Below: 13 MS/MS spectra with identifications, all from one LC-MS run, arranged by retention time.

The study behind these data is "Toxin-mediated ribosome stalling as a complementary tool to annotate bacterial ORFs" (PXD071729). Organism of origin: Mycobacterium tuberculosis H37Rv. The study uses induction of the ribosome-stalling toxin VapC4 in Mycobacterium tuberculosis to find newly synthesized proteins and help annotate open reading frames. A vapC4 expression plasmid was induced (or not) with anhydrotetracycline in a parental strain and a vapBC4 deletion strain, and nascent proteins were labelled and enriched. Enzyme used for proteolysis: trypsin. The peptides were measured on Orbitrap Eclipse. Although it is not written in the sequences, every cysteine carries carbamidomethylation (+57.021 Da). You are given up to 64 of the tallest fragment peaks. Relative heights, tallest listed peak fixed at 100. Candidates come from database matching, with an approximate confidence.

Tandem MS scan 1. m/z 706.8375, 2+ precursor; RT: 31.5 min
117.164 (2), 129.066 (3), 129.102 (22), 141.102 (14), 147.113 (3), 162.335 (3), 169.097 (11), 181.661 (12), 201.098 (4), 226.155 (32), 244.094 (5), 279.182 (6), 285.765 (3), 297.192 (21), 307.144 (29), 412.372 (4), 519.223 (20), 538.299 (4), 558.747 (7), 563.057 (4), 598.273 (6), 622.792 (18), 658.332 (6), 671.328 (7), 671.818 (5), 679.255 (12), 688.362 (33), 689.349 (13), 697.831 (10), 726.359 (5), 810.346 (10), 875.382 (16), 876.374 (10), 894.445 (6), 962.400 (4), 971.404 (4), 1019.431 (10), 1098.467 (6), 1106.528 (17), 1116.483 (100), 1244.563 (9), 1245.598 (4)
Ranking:
* APKPGSPVCPDCK, 99%
Annotated peaks: 129.102: y1-H2O, 141.102: a2, 147.113: y1, 169.097: b2, 226.155: int PK, 279.182: b3-H2O, 297.192: b3, 307.144: y2, 519.223: y4, 538.299: b6, 558.747: y10++, 622.792: y11++, 671.328: y12++, 679.255: y5, 697.831: prec-H2O++, 875.382: y7, 894.445: b9, 962.400: y8, 1019.431: y9, 1098.467: y10-H2O, 1106.528: b11, 1116.483: y10, 1244.563: y11

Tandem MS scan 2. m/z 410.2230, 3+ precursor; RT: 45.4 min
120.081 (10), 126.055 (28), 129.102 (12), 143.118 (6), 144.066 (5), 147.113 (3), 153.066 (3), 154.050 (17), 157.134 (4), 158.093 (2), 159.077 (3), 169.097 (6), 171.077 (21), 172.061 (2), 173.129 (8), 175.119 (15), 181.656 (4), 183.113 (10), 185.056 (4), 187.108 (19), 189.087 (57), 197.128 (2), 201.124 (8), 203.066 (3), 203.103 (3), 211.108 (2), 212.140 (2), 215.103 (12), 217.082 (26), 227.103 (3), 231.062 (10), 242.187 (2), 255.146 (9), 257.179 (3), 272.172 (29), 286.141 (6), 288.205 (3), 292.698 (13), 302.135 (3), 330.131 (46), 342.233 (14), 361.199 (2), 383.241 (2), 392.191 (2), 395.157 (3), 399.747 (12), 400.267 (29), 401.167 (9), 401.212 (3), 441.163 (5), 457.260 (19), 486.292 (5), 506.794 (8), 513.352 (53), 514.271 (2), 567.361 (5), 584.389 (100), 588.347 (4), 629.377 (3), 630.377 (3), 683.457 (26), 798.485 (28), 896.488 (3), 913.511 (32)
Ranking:
* SEVDDVALKPR, 99%
Annotated peaks: 158.093: y1-NH3, 175.119: y1, 187.108: int VD-CO, 189.087: a2, 203.066: int DD-CO, 215.103: int VD, 217.082: b2, 231.062: int DD, 242.187: int LK, 255.146: y2-NH3, 257.179: y4++, 272.172: y2, 286.141: int DVA, 292.698: y5++, 330.131: int VDD, 342.233: y6++, 383.241: y3-NH3, 399.747: y7++, 400.267: y3, 401.167: int DDVA, 457.260: y8++, 506.794: y9++, 513.352: y4, 567.361: y5-NH3, 584.389: y5, 683.457: y6, 798.485: y7, 896.488: y8-NH3, 913.511: y8

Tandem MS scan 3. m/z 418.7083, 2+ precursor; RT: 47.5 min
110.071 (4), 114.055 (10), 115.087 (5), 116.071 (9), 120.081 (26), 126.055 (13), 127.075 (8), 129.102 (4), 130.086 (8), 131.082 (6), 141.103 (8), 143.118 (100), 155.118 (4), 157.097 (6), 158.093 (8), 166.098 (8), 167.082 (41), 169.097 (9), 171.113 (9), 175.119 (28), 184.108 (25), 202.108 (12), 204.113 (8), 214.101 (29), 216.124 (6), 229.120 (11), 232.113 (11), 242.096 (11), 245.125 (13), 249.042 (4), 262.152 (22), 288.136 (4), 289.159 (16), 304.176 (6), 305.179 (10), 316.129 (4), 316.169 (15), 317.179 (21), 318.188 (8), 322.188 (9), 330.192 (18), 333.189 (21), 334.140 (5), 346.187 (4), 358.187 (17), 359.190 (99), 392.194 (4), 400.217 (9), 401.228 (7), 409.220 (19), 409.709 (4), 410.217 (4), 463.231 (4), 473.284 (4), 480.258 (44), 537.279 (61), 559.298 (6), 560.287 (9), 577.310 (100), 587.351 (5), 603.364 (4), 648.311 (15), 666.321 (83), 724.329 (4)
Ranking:
* QMPAFSR, 99%
Annotated peaks: 120.081: imm. F, 158.093: y1-NH3, 175.119: y1, 232.113: a2, 242.096: b2-H2O, 245.125: y2-NH3, 262.152: y2, 289.159: y5++, 316.169: int PAF, 392.194: y3-NH3, 409.220: y3, 463.231: y4-NH3, 480.258: y4, 559.298: y5-H2O, 560.287: y5-NH3, 577.310: y5

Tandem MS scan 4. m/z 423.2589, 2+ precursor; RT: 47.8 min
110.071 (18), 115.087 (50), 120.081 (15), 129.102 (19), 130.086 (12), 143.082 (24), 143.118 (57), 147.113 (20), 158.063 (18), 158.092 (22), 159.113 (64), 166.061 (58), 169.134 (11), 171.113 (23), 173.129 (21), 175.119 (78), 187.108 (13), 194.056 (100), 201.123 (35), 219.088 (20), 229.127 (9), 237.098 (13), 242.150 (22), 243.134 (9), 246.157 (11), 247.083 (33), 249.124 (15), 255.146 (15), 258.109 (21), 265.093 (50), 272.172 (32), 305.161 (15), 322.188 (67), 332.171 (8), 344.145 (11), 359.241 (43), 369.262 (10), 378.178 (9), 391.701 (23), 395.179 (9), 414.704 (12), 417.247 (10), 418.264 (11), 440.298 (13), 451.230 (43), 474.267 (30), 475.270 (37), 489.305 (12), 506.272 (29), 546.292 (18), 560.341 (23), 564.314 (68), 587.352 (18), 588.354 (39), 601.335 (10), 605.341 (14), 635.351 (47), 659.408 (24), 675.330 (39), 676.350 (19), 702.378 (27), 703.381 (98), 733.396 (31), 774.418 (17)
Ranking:
* SVVAALGTK, 90%
Annotated peaks: 129.102: y1-H2O, 130.086: y1-NH3, 147.113: y1, 159.113: a2, 187.108: b2, 201.123: y4-NH3++, 418.264: y4, 489.305: y5, 560.341: y6, 659.408: y7
Probable second peptide in the scan: AADLDLAR, 2+, precursor 422.73. Ions: 143.082: b2, 175.119: y1, 246.157: y2, 258.109: b3, 359.241: y3, 474.267: y4, 587.352: y5, 702.378: y6

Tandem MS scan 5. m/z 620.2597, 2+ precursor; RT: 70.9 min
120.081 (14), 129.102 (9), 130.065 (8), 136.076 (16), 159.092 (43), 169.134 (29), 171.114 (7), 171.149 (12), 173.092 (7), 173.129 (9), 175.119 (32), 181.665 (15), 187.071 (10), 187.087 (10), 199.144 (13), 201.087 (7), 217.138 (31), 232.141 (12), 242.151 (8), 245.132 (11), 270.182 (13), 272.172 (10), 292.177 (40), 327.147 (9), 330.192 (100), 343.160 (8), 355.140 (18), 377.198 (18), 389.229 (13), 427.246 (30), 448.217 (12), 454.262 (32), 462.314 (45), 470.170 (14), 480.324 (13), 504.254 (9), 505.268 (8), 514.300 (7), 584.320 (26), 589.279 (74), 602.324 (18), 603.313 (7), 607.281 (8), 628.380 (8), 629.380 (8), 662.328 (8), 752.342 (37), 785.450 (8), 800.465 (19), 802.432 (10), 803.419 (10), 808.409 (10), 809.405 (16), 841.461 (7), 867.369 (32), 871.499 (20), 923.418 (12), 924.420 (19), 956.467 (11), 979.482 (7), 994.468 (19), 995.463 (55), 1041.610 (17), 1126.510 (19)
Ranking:
* EGWDYPDMAR, 99%
Annotated peaks: 136.076: imm. Y, 159.092: imm. W, 175.119: y1, 187.071: b2, 355.140: b3-H2O, 377.198: y3, 470.170: b4-H2O, 589.279: y5, 752.342: y6, 867.369: y7

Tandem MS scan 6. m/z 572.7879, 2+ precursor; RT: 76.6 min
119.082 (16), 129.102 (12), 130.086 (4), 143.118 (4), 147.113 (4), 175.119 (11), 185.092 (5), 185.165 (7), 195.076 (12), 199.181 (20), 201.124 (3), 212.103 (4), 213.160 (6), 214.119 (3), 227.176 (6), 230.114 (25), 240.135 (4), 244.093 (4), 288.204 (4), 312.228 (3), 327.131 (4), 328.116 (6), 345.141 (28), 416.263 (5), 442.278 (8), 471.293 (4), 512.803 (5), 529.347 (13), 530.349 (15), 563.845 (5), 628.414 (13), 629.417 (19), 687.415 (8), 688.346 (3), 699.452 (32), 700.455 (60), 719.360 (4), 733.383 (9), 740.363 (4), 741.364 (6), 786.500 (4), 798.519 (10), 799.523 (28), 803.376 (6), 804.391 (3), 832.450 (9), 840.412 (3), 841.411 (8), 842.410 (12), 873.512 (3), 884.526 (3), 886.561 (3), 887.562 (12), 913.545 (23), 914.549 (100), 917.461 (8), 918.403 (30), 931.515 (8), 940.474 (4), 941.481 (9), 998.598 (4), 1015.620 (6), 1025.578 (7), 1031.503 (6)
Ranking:
* LLDDDMPLGR, 90%
Annotated peaks: 175.119: y1, 199.181: a2, 227.176: b2, 442.278: y4, 688.346: y6, 803.376: y7, 918.403: y8
Probable second peptide in the scan: TQDVAVLQLR, 2+, precursor 571.83. Ions: 230.114: b2, 288.204: y2, 345.141: b3, 416.263: y3, 529.347: y4, 628.414: y5, 699.452: y6, 798.519: y7, 913.545: y8

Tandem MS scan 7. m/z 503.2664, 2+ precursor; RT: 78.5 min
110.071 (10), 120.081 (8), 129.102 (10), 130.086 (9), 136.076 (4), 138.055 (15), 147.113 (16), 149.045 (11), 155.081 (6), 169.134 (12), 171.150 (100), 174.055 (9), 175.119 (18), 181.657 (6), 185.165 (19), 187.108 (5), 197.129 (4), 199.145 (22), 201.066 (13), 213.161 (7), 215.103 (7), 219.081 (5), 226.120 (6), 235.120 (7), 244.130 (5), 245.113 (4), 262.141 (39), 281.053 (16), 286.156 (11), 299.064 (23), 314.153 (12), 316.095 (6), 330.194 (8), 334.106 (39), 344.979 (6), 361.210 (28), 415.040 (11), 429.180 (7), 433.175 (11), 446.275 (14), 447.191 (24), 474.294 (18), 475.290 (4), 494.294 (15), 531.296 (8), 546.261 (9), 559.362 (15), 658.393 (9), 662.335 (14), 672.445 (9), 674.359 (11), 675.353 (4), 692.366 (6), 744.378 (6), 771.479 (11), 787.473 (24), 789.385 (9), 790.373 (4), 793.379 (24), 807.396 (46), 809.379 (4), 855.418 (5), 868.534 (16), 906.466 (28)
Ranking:
* VLMMELNR, 90%
Annotated peaks: 175.119: y1, 185.165: a2, 213.161: b2, 531.296: y4, 662.335: y5, 793.379: y6, 906.466: y7
Probable second peptide in the scan: AM(ox)DLILTGR, 2+, precursor 503.27. Ions: 219.081: b2, 446.275: y4, 559.362: y5, 672.445: y6, 787.473: y7

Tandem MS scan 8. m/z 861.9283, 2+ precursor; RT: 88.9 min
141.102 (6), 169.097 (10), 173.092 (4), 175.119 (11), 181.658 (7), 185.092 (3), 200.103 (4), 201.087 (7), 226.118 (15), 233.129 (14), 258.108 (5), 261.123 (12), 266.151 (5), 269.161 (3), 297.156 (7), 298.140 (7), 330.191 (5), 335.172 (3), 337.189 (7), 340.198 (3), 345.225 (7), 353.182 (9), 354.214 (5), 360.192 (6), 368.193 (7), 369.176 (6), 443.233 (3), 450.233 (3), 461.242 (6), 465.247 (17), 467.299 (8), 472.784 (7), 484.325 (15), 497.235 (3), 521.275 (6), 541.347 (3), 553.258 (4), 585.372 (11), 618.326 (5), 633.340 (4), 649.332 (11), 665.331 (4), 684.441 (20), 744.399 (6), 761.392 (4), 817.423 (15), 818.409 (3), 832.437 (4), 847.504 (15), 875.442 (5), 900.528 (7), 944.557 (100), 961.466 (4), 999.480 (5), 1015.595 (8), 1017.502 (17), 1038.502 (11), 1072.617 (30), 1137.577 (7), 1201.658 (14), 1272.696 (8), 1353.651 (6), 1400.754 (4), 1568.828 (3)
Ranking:
* AGIQSEVYMGNLDAVR, 90%
Annotated peaks: 175.119: y1, 345.225: y3, 353.182: b4-NH3, 443.233: y4-NH3, 744.399: y7, 875.442: y8, 1038.502: y9, 1137.577: y10, 1353.651: y12
Probable second peptide in the scan: AEPAPSPPAAQPAGAAEGAPYVTPLVR, 3+, precursor 862.45. Ions: 201.087: b2, 298.140: b3, 369.176: b4, 484.325: y4, 553.258: b6, 585.372: y5, 684.441: y6, 818.409: b9, 847.504: y7, 944.557: y8, 1015.595: y9, 1017.502: b11, 1072.617: y10, 1201.658: y11, 1272.696: y12, 1400.754: y14

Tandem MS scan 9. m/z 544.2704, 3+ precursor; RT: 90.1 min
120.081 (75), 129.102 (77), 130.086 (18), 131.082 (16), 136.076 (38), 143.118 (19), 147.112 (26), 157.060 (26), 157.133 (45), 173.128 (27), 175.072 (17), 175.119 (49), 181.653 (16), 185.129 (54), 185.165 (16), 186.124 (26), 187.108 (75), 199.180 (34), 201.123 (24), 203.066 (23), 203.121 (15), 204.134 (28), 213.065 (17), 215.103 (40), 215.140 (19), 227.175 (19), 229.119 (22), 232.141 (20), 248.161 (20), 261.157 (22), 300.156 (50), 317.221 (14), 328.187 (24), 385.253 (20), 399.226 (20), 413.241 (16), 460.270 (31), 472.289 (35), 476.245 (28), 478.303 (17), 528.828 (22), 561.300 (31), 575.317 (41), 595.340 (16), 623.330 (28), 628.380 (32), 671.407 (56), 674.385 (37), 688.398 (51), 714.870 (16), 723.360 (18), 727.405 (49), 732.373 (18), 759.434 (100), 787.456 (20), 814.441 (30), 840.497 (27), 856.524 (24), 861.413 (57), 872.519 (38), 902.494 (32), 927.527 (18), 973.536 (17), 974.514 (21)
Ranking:
* SDSATEYDKLFIGGK, 90%
Annotated peaks: 120.081: imm. F, 129.102: y1-H2O, 130.086: y1-NH3, 131.082: y3++, 136.076: imm. Y, 147.112: y1, 175.072: a2, 186.124: y2-H2O, 187.108: y2-NH3, 203.066: b2, 204.134: y2, 261.157: y3, 714.870: y13++
Probable second peptide in the scan: IAM(ox)YHALGEGVSPIR, 3+, precursor 543.95. Ions: 175.119: y1, 185.129: b2, 385.253: y3, 472.289: y4, 628.380: y6, 814.441: y8, 927.527: y9

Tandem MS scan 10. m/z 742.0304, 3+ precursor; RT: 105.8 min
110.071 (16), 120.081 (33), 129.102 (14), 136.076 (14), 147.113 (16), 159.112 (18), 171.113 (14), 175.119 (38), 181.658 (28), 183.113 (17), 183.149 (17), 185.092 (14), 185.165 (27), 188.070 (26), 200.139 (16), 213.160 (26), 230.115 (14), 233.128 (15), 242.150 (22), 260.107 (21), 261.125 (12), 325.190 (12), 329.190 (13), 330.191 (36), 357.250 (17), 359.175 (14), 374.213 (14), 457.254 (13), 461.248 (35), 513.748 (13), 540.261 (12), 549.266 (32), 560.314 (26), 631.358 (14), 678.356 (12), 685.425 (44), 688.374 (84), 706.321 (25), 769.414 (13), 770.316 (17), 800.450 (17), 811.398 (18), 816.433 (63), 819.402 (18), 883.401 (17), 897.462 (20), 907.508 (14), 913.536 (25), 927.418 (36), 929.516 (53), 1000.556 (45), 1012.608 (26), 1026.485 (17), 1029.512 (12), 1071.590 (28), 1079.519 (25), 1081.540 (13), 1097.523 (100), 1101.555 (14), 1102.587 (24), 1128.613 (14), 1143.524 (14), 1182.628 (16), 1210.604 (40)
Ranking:
* LPPSINFAGPSPYIDFDAM(ox)R, 90%
Annotated peaks: 120.081: imm. F, 136.076: imm. Y, 175.119: y1, 183.149: a2, 706.321: y6-CH4SO, 769.414: b7, 770.316: y6, 819.402: y7-CH4SO, 883.401: y7, 1079.519: y9-CH4SO, 1143.524: y9
Probable second peptide in the scan: TADVRPGDDVAIVGLGGVGM(ox)AALQGAVSAGAR, 4+, precursor 742.64. Ions: 374.213: y4, 461.248: y5, 560.314: y6, 631.358: y7, 688.374: y8, 816.433: y9, 927.418: b9, 929.516: y10, 1000.556: y11, 1026.485: b10, 1071.590: y12, 1097.523: b11, 1210.604: b12

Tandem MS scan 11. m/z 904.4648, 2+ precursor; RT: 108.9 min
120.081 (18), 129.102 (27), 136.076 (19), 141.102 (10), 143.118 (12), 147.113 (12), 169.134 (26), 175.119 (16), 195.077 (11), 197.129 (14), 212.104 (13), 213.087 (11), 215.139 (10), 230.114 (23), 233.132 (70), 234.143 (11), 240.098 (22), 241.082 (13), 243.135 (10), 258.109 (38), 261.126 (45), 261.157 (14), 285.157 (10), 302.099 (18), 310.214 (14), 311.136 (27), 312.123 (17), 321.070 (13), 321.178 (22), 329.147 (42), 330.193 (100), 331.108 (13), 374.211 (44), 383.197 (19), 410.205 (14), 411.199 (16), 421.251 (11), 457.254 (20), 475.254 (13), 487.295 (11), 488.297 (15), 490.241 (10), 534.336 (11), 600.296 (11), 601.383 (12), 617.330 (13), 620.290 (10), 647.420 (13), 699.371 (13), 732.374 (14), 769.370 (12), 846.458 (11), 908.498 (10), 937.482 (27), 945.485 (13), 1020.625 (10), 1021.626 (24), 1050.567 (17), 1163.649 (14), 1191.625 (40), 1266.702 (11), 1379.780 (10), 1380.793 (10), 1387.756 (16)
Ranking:
* M(ox)ILTGAFLADAAAAVDNK, 90%
Annotated peaks: 120.081: imm. F, 129.102: y1-H2O, 147.113: y1, 197.129: b2-CH4SO, 212.104: int TGA-H2O, 230.114: int TGA, 233.132: a2, 258.109: int ADA, 261.126: b2, 261.157: y2, 285.157: int AAAA, 310.214: b3-CH4SO, 329.147: int VDN, 374.211: b3, 457.254: b4-H2O, 475.254: b4, 600.296: y6-NH3, 617.330: y6, 732.374: b7-H2O, 1191.625: b12

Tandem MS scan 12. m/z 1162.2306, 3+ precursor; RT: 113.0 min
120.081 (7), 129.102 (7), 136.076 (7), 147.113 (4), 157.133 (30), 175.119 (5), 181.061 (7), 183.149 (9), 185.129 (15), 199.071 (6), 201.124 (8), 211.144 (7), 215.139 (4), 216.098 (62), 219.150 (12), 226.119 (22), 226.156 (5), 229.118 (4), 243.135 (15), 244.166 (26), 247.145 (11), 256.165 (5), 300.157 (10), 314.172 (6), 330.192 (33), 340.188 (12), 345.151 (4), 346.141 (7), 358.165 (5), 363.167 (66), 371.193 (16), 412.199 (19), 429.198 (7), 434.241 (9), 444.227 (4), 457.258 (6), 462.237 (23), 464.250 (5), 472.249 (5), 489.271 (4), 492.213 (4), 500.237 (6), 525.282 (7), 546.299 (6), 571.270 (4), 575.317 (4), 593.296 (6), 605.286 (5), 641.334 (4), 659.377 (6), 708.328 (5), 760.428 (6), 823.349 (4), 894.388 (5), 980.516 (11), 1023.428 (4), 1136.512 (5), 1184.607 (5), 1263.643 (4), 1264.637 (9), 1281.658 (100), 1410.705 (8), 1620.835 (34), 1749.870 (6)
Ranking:
* AIADIEAYPQWISEYKEVEILEADDEGYPK, 90%
Annotated peaks: 129.102: y1-H2O, 136.076: imm. Y, 147.113: y1, 157.133: a2, 185.129: b2, 226.156: y2-H2O, 244.166: y2, 256.165: b3, 371.193: b4, 464.250: y4, 593.296: y5, 823.349: y7, 894.388: y8, 1023.428: y9, 1136.512: y10
Probable second peptide in the scan: SQFVIEPLEPGFGYTLGNSLR, 2+, precursor 1162.60. Ions: 175.119: y1, 216.098: b2, 363.167: b3, 462.237: b4, 546.299: y5, 575.317: b5, 760.428: y7, 980.516: y9, 1184.607: y11, 1281.658: y12, 1410.705: y13, 1620.835: y15

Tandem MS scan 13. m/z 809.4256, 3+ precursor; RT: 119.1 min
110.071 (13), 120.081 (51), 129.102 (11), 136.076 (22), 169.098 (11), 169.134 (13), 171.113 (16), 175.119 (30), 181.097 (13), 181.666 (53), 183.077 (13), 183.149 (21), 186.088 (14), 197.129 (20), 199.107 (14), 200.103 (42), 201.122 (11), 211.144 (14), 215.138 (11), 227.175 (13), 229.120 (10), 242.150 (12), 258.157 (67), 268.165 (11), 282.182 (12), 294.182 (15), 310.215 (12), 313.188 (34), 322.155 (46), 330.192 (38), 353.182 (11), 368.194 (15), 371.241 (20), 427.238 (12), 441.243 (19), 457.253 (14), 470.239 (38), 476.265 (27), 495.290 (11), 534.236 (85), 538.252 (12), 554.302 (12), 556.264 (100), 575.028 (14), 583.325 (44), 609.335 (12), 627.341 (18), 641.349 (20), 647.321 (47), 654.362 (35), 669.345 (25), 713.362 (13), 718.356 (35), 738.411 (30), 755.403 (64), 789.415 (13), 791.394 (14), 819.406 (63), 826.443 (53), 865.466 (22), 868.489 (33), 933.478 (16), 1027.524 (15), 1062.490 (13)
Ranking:
* AQLGAGQSIPTLEDLLTALPDM(ox)R, 99%
Annotated peaks: 175.119: y1, 183.077: b2-NH3, 186.088: int GAG, 200.103: b2, 242.150: int LGA, 258.157: y2-CH4SO, 282.182: int ALP, 313.188: b3, 322.155: y2, 353.182: b4-NH3, 441.243: b5, 470.239: y4-CH4SO, 534.236: y4, 556.264: int PTLED, 583.325: y5-CH4SO, 647.321: y5, 654.362: y6-CH4SO, 669.345: int PTLEDL, 713.362: b8, 718.356: y6, 755.403: y7-CH4SO, 819.406: y7, 826.443: b9, 868.489: y8-CH4SO